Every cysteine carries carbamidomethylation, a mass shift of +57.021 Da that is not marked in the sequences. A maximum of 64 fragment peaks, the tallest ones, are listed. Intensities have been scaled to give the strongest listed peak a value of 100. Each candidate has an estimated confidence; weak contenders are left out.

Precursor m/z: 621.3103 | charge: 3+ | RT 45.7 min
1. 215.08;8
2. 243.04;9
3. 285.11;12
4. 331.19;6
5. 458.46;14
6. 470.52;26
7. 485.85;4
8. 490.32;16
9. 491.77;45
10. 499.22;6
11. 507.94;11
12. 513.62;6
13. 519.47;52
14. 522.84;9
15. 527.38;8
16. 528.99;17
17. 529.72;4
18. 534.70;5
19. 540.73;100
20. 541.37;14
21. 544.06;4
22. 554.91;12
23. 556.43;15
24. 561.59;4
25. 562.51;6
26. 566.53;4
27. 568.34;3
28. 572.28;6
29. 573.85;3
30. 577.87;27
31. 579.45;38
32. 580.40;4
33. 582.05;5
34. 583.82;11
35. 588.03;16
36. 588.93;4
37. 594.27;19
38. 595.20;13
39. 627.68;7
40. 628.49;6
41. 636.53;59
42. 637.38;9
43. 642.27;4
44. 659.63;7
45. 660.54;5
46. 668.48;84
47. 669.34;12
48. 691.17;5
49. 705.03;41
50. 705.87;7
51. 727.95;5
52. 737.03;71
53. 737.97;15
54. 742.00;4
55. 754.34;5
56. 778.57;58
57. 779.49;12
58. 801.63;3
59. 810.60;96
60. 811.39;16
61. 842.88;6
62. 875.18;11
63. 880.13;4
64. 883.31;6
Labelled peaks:
215.08	a2
243.04	b2
331.19	y2
490.32	y8(2+)
491.77	y12(3+)
527.38	b4
540.73	y13(3+)
554.91	y9(2+)
577.87	b10(2+)
583.82	y14(3+)
668.48	y11(2+)
737.03	y12(2+)
754.34	b6
810.60	y13(2+)
875.18	y14(2+)
883.31	b7
Hits:
* LEFHNIETGIM(+15.99)TERR (0.99)
Elemental formula: C79H128N24O26S
Precursor mass error: -3.3 ppm
Share of listed intensity explained: 46%
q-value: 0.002
Precursor neutral mass: 1860.909 Da
Order not fixed by the main ion series: N5-I6, T8-I10, M11-E13

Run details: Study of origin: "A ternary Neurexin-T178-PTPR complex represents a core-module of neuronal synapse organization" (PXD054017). The study covers Mus musculus and Rattus norvegicus. Sample details: material: brain membrane fraction; treatment: affinity purification with anti-NRX1-3; method: Orbitrap Elite, CID top10. Digestion protease: trypsin. For these spectra the fragmentation method was CID. Low-resolution MS/MS; allow 0.5 m/z on fragment masses.